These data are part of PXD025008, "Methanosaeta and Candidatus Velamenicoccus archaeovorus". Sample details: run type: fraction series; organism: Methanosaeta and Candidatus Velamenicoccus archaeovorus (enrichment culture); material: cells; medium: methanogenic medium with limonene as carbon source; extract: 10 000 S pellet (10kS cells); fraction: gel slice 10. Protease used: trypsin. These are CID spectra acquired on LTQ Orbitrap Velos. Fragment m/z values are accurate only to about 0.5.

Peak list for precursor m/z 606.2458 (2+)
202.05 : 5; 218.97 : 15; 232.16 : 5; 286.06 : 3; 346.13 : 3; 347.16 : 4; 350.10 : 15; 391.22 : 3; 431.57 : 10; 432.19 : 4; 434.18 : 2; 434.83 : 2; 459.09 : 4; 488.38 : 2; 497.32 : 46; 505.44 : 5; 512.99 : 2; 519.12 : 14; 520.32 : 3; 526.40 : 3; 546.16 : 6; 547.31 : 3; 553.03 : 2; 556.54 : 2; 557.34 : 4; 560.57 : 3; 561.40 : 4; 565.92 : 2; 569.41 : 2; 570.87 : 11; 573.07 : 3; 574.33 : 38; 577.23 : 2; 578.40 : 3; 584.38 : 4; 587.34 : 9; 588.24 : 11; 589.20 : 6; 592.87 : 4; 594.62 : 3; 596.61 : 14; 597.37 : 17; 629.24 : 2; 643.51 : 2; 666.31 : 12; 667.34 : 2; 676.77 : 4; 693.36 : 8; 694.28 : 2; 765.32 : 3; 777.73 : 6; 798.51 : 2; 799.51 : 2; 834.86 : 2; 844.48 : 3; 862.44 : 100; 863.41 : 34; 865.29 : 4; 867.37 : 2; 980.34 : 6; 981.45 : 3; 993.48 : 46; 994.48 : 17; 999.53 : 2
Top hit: AM(ox)MPVM(ox)GDDGR
Estimated confidence: confident
PTMs: oxidation on M2 and oxidation on M6
Monoisotopic mass: 1210.4781 Da
Error: -0.8 ppm
Intensity explained: 68%
Cleavages seen: 8 of 10
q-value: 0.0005
Precursor neutral mass: 1210.477 Da
Fragment assignments: 232.16 -> y_2 | 347.16 -> y_3 | 519.12 -> y_5 | 666.31 -> y_6 | 765.32 -> y_7 | 862.44 -> y_8 | 431.57 -> y_8 2+ | 993.48 -> y_9 | 497.32 -> y_9 2+ | 570.87 -> y_10 2+ | 218.97 -> b_2 | 350.10 -> b_3 | 546.16 -> b_5 | 693.36 -> b_6 | 865.29 -> b_8 | 980.34 -> b_9 | 844.48 -> y_8-H2O | 597.37 -> parent-H2O 2+ | 520.32 -> y_5 iso1 | 667.34 -> y_6 iso1 | 694.28 -> b_6 iso1 | 863.41 -> y_8 iso1 | 981.45 -> b_9 iso1 | 994.48 -> y_9 iso1